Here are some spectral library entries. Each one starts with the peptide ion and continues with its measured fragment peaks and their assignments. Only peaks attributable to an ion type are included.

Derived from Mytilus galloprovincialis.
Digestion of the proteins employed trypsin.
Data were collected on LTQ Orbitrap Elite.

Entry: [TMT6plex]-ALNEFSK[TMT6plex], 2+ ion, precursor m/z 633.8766
230.1698,100 (intact tag)
273.2120,20 (a1)
301.2073,32 (b1)
376.2752,18 (y1)
386.2964,8 (a2)
414.2896,15 (b2)
463.3069,21 (y2)
500.3384,3 (a3)
528.3326,15 (b3)
610.3759,17 (y3)
629.3815,14 (a4)
657.3768,36 (b4)
721.4030,6 (y4-18)
739.4120,8 (y4)
776.4475,12 (a5)
804.4455,16 (b5)
853.4609,11 (y5)
891.4731,6 (b6)
Est. probability: 99%